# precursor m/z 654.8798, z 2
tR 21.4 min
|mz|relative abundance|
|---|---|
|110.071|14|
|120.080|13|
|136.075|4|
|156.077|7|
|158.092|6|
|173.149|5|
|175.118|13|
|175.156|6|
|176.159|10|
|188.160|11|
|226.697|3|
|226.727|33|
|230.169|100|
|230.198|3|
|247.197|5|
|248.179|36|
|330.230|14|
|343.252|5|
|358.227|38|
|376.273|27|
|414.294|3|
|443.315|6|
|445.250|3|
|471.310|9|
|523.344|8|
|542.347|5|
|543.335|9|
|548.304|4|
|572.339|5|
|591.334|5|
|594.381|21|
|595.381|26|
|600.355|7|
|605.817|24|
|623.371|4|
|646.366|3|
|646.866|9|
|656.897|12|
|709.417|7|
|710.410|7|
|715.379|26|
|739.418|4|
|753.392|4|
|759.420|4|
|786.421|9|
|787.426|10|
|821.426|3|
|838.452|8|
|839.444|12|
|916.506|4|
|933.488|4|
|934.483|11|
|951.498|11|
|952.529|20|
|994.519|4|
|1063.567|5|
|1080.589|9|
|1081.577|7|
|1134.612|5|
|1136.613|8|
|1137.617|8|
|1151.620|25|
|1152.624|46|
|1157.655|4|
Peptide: [TMT6plex]-QIEDAFK[TMT6plex] [99%]
PTMs: a TMT 6/10/11-plex tag on the N-terminus and a TMT 6/10/11-plex tag on K7
Formula: C54[13C]8H99N11[15N]2O17
Monoisotopic mass: 1307.7491 Da
Cleavages seen: 6 of 6
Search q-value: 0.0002
Species: Arabidopsis thaliana
Annotated peaks: 230.17 whole tag; 358.23 b1; 376.27 y1; 715.38 b4; 594.38 y3; 330.23 a1; 120.08 imm. F; 471.31 b2; 786.42 b5; 838.45 y5; 523.34 y2; 600.36 b3; 709.42 y4; 443.32 a2; 933.49 b6; 821.43 y5-NH3; 646.37 precursor-NH3(2+)

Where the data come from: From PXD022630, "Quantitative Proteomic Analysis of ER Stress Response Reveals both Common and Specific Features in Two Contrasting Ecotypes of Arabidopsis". The origin of the sample is Arabidopsis thaliana. The sample: material: whole seedlings. Digestion of the proteins employed trypsin. Instrument: Q Exactive, HCD.